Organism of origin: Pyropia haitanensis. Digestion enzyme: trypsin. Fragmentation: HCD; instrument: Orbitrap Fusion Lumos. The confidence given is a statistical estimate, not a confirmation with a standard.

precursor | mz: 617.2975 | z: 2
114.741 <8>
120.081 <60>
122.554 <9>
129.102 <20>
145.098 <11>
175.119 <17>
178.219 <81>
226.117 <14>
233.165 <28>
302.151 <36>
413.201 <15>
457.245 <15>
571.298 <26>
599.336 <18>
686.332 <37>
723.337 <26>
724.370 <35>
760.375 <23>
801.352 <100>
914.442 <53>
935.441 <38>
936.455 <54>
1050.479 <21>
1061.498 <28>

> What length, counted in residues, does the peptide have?
The peptide has 11 residues.

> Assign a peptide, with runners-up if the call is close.
ATFIDDNPNAR
ID confidence: 0.99
Other contenders: nothing close

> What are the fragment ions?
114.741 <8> unassigned
120.081 <60> Imm-F
122.554 <9> unassigned
129.102 <20> unassigned
145.098 <11> a2
175.119 <17> y1
178.219 <81> unassigned
226.117 <14> unassigned
233.165 <28> unassigned
302.151 <36> b3-18
413.201 <15> unassigned
457.245 <15> y4
571.298 <26> y5
599.336 <18> unassigned
686.332 <37> y6
723.337 <26> unassigned
724.370 <35> unassigned
760.375 <23> unassigned
801.352 <100> y7
914.442 <53> y8
935.441 <38> unassigned
936.455 <54> unassigned
1050.479 <21> unassigned
1061.498 <28> y9

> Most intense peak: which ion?
m/z 801.352 is y7: the last 7 residues (DDNPNAR), charge 1+.

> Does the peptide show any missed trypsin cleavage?
Zero.

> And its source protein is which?
Uncharacterized protein (I4F81_011650, A0ACC3CGW6, Pyropia yezoensis), residues 75 to 85.

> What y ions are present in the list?
y1, y4, y5, y6, y7, y8 and y9.